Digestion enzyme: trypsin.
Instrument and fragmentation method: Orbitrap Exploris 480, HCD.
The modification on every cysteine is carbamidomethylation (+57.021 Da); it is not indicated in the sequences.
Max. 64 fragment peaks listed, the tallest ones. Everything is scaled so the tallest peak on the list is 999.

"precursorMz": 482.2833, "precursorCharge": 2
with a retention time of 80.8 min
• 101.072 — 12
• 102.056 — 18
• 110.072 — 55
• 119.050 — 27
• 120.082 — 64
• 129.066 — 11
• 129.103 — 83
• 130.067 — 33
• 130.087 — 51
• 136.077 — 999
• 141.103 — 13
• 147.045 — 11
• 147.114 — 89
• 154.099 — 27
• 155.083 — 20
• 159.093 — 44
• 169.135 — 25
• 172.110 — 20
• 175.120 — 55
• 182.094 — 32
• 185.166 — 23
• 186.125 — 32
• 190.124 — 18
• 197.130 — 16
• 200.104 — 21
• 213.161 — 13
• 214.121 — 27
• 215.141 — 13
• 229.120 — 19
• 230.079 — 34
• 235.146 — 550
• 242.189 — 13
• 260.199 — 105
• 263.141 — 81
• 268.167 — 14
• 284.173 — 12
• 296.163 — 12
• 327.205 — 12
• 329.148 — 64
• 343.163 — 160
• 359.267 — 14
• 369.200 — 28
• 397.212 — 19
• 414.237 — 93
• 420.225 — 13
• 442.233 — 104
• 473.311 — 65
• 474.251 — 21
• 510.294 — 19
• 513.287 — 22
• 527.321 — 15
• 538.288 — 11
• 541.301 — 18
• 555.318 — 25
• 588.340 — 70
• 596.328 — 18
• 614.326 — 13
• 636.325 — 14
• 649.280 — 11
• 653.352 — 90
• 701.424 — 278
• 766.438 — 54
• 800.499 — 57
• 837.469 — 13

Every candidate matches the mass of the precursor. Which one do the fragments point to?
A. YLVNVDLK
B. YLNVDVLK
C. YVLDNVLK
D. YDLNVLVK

(C)

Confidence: almost certain
Matched peaks:
- 129.103: y1-H2O
- 130.087: y1-NH3
- 136.077: imm. Y
- 147.114: y1
- 185.166: int. VL-CO
- 186.125: int. NV-CO
- 213.161: int. VL
- 214.121: int. NV
- 229.120: int. LD
- 230.079: int. DN
- 235.146: a2
- 242.189: y2-H2O
- 260.199: y2
- 263.141: b2
- 327.205: int. NVL
- 329.148: int. DNV
- 343.163: int. LDN
- 359.267: y3
- 442.233: int. VLDN
- 473.311: y4
- 588.340: y5
- 701.424: y6
- 800.499: y7